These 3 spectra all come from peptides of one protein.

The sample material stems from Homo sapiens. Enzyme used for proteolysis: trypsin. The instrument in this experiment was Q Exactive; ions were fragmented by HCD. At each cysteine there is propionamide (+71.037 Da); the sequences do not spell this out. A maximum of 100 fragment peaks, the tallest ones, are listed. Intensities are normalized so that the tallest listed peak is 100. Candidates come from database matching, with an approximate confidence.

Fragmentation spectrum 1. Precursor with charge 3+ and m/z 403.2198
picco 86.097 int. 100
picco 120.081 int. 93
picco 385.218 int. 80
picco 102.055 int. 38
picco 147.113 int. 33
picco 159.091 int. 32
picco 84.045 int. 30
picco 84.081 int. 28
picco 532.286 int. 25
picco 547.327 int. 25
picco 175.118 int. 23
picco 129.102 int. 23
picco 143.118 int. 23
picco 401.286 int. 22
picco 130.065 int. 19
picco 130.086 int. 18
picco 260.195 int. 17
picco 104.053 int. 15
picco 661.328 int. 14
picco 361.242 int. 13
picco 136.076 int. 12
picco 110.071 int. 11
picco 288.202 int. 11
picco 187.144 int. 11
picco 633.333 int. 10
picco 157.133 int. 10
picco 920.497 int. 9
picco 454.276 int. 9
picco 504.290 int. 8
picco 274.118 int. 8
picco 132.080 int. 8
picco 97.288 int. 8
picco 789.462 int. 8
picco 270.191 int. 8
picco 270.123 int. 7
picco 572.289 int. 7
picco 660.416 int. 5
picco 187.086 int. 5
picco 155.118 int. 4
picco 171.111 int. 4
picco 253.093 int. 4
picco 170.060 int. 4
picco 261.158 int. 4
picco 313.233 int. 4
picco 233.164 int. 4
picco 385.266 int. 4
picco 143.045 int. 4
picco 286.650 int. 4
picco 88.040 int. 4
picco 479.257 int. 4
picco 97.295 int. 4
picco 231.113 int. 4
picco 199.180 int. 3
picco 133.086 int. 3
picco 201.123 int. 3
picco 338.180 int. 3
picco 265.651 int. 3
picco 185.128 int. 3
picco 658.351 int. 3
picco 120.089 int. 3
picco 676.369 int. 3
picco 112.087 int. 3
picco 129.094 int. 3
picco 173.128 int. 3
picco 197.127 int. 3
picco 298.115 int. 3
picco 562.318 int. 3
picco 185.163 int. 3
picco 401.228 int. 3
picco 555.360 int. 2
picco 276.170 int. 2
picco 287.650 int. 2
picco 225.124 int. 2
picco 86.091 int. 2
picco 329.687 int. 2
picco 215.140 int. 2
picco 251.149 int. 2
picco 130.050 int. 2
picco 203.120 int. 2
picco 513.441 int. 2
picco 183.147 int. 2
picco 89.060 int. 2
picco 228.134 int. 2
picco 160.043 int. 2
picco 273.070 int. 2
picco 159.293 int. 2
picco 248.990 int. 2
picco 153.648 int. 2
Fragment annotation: 147.113 is y1 +K, 260.195 is y2 +L, 361.242 is y3 +T, 547.327 is y4 +W, 676.369 is y5 +E, 270.191 is b2 +RL, 385.218 is b3 +D, 532.286 is b4 +F, 661.328 is b5 +E, 129.102 is y1-H2O, 130.086 is y1-NH3, 265.651 is y4-NH3 2+, 658.351 is y5-H2O, 504.290 is a4, 633.333 is a5, 187.144 is internal TL-CO, 197.127 is internal TL-H2O, 215.140 is internal TL, 84.045 is imm. E-H2O, 84.081 is imm. K-NH3, 86.097 is imm. L/I, 88.040 is imm. D, 102.055 is imm. E, 112.087 is imm. R-NH3, 120.081 is imm. F, 159.091 is imm. W
Leading candidate: RLDFEWTLK
Match probability: 0.99
Runners-up: none found

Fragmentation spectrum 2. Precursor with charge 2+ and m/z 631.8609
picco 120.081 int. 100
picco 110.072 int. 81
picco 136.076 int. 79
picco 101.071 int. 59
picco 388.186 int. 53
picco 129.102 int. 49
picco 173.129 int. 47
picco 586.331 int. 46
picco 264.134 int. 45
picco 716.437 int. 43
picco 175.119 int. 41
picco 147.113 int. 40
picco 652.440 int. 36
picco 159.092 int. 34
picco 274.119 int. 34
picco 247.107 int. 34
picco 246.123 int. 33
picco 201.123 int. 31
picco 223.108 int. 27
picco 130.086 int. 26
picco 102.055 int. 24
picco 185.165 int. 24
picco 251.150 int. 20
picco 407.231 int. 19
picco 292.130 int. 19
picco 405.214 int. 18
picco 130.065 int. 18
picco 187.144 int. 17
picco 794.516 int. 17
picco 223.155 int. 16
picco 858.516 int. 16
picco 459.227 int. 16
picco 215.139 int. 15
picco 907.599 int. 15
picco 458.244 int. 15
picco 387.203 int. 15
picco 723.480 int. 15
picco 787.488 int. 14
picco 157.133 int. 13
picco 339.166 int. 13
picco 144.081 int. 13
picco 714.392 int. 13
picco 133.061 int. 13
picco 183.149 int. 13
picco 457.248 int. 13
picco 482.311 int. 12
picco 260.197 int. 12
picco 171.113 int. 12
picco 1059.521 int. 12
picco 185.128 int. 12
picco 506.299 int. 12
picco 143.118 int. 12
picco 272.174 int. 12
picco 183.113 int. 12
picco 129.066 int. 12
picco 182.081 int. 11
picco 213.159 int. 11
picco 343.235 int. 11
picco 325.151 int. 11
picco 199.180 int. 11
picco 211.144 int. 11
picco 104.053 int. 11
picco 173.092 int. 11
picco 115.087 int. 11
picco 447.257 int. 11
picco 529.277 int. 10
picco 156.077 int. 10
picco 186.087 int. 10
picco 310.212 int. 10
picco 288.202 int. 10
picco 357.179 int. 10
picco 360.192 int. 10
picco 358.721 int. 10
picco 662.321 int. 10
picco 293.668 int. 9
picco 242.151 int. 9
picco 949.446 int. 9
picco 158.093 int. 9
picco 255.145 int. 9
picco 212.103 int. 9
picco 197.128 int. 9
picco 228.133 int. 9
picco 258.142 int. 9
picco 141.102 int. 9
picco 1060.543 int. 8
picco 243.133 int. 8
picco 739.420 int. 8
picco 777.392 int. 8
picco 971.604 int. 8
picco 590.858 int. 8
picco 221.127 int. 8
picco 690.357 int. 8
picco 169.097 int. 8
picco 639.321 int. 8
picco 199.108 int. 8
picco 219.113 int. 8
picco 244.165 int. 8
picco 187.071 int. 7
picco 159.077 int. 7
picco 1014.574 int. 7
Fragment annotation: 147.113 is y1 +K, 260.197 is y2 +L, 407.231 is y3 +M(ox), 506.299 is y4 +V, 716.437 is y6 +PL, 358.721 is y6 2+, 787.488 is y7 +A, 858.516 is y8 +A, 971.604 is y9 +L, 292.130 is b2 +QY, 405.214 is b3 +L, 129.102 is y1-H2O, 130.086 is y1-NH3, 343.235 is y3-CH4SO, 652.440 is y6-CH4SO, 723.480 is y7-CH4SO, 794.516 is y8-CH4SO, 907.599 is y9-CH4SO, 274.119 is b2-H2O, 387.203 is b3-H2O, 388.186 is b3-NH3, 458.244 is b4-H2O, 459.227 is b4-NH3, 529.277 is b5-H2O, 739.420 is b7-H2O, 101.071 is a1, 264.134 is a2, 310.212 is internal PLV, 457.248 is internal PLVM(ox), 104.053 is imm. M, 136.076 is imm. Y
Leading candidate: QYLAAPLVM(ox)LK
Match probability: 0.99
Runners-up: none found

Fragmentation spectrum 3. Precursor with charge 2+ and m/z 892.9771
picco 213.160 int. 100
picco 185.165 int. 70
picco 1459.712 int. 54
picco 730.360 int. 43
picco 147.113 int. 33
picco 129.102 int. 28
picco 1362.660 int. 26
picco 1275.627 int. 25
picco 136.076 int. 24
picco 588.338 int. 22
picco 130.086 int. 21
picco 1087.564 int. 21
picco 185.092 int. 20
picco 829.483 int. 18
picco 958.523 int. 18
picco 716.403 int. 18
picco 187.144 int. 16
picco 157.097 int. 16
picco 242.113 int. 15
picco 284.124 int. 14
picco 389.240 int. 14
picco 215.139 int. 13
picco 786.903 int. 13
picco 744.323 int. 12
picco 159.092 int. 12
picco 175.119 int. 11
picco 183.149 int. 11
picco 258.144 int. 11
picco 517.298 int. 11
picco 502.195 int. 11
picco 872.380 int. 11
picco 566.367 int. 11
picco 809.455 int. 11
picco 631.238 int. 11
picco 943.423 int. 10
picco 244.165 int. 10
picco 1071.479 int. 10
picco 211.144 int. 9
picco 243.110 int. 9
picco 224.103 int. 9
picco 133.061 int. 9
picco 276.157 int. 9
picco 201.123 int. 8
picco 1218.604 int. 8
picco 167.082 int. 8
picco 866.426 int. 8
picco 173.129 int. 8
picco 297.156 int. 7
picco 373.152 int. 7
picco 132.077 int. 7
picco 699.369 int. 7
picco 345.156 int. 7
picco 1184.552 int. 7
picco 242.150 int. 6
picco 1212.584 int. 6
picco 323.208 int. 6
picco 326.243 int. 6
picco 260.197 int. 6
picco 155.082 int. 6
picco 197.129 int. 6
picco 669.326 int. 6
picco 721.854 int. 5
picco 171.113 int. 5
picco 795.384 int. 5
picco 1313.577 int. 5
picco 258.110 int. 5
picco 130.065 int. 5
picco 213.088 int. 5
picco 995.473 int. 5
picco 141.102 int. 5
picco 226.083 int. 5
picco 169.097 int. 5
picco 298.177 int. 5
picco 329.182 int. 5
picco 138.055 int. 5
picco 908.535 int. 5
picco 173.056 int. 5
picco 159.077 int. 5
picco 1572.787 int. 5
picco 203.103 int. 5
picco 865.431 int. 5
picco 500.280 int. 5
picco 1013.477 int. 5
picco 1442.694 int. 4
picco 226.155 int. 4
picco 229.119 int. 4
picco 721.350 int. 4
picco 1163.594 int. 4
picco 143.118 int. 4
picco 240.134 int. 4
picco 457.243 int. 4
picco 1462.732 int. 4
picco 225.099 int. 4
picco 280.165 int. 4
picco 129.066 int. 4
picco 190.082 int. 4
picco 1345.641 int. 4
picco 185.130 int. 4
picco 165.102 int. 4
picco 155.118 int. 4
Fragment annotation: 147.113 is y1 +K, 276.157 is y2 +E, 389.240 is y3 +L, 517.298 is y4 +Q, 588.338 is y5 +A, 829.483 is y7 +LQ, 958.523 is y8 +E, 1087.564 is y9 +E, 1218.604 is y10 +M, 1275.627 is y11 +G, 1362.660 is y12 +S, 1459.712 is y13 +P, 730.360 is y13 2+, 1572.787 is y14 +L, 786.903 is y14 2+, 213.160 is b2 +LV, 326.243 is b3 +L, 129.102 is y1-H2O, 130.086 is y1-NH3, 258.144 is y2-H2O, 699.369 is y6-NH3, 1345.641 is y12-NH3, 1442.694 is y13-NH3, 721.350 is y13-H2O 2+, 185.165 is a2, 157.097 is internal PS-CO, 167.082 is internal PS-H2O, 183.149 is internal LP-CO, 185.092 is internal PS, 211.144 is internal LP, 224.103 is internal PSG-H2O, 242.113 is internal PSG, 242.150 is internal LQ, 280.165 is internal LPS-H2O, 298.177 is internal LPS, 373.152 is internal PSGM, 502.195 is internal PSGME, 631.238 is internal PSGMEE, 721.854 is y13-H2O 2+ M+1
Leading candidate: LVLPSGMEELQAQLEK
Match probability: 0.99
Runners-up: none found

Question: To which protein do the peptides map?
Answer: Polyunsaturated fatty acid lipoxygenase ALOX12 (ALOX12, P18054).

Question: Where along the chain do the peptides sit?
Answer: RLDFEWTLK (171-179), LVLPSGMEELQAQLEK (251-266), QYLAAPLVMLK (294-304).

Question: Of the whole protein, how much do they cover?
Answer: Coverage 5% (36/663 residues).